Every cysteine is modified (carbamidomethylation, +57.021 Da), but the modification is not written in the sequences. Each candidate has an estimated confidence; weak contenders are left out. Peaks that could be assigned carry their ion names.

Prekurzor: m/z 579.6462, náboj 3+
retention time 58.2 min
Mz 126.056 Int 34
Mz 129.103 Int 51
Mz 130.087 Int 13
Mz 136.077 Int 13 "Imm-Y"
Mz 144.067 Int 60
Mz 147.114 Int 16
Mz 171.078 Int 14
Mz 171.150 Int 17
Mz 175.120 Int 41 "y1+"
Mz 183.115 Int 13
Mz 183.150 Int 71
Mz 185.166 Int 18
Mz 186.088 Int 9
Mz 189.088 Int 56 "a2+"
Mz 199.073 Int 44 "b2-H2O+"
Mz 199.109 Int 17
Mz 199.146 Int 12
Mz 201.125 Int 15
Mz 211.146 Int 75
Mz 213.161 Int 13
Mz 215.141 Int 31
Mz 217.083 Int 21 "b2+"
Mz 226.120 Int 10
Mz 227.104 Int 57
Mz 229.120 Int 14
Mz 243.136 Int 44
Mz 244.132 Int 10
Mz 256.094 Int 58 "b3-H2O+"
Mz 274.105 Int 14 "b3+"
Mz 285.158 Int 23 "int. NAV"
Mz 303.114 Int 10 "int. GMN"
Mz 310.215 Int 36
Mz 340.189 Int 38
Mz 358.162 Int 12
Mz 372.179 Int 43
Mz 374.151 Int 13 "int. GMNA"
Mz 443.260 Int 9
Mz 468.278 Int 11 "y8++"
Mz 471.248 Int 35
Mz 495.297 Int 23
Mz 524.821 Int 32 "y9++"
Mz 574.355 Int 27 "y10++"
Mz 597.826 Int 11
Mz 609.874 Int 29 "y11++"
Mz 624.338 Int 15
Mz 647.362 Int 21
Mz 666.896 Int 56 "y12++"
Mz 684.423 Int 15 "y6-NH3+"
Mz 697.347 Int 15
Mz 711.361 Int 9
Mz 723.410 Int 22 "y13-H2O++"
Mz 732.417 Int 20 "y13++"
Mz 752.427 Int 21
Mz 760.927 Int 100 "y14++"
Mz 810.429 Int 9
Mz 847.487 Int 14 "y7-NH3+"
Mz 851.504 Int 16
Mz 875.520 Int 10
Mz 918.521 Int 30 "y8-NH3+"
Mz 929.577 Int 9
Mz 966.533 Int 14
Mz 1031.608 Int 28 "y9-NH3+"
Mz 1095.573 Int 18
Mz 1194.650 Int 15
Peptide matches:
1) DTGMNAVIAYSIIGRR - very high, 99%
Mods: none
Elemental formula: C74H125N23O23S
Calculated mass: 1735.9039 Da
Intensity explained: 41%
Observed mass: 1735.917 Da
Order not shown by the fragments: D1-T2, A9-R15

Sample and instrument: Sample origin: Homo sapiens. Peptides were generated by digestion with trypsin. Peptides were fragmented with HCD.